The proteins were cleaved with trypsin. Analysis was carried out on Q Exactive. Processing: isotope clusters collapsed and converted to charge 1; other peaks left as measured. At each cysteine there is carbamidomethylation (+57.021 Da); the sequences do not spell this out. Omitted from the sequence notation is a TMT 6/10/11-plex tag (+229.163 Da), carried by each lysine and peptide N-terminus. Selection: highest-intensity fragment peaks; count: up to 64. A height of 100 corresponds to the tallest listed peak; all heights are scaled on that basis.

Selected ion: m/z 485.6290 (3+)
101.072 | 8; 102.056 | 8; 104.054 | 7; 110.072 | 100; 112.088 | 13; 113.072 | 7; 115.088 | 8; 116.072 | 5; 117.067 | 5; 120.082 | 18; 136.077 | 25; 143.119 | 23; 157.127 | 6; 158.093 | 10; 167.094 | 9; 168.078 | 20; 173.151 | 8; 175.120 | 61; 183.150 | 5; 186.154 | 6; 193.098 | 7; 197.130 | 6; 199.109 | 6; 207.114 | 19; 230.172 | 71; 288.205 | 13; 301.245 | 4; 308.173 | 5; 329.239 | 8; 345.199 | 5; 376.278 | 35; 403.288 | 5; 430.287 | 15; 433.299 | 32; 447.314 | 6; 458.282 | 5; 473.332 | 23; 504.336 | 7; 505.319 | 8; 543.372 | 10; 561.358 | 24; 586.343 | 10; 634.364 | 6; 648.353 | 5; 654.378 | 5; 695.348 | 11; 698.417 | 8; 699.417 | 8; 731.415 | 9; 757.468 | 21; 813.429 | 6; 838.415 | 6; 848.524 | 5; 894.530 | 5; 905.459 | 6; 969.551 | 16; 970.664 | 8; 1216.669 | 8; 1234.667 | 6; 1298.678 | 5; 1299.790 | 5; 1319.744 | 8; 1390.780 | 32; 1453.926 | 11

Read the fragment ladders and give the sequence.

For the precursor at m/z 485.6290 in charge state 3+, the neutral mass is 1453.865 Da.

y ladder (C-terminus first), start = water + proton (19.018):
y1 376.278: +357.260 = K(+229.16)
y2 433.299: +57.021 = G
y3 504.336: +71.037 = A
y4 561.358: +57.022 = G
y5 698.417: +137.059 = H
What is left from the last y ion to MH+: 756.46 = a gap (residues unknown)

The b ions, taken from the N-terminus, build up from a proton (1.007):
b1 329.239: +328.232 = V with the terminal +229.16
b2 430.287: +101.048 = T
b3 543.372: +113.085 = L/I
b5 757.468: +214.096 = a gap that could be D + V
b6 894.530: +137.062 = H

So far the sequence reads VTL(214.096 Da)HGAGK, with masses in place of the unread parts. L stands for leucine or isoleucine, which have the same mass.

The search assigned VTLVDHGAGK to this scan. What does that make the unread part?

VD weighs 214.095, for the gap of 214.096.
Peptide mass: 1453.866 Da (calculated).

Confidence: 99%
Peak labels: 376.278 y(1), 433.299 y(2), 504.336 y(3), 561.358 y(4), 698.417 y(5), 329.239 b(1), 430.287 b(2), 543.372 b(3), 757.468 b(5), 894.530 b(6), 301.245 a(1), 110.072 imm. H, 230.172 intact tag